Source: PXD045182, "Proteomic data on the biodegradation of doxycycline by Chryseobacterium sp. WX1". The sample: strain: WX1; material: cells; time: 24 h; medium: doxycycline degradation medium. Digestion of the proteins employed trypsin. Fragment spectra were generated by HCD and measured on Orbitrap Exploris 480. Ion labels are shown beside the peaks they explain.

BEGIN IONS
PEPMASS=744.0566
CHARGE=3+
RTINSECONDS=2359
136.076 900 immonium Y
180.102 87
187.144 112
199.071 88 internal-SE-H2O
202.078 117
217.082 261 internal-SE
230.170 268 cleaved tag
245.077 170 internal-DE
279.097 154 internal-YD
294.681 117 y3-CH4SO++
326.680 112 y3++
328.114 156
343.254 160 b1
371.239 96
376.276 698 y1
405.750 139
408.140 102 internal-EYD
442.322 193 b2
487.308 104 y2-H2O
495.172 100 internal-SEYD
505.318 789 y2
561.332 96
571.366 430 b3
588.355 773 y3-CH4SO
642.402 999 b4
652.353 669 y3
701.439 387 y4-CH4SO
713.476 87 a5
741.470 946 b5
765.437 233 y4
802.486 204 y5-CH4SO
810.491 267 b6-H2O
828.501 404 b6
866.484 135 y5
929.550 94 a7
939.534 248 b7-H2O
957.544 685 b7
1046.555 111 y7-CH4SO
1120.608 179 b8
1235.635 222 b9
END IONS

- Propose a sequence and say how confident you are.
  [TMT6plex]-LVEAVSEYDETLM[Oxidation]EK[TMT6plex]
Estimated probability: 99%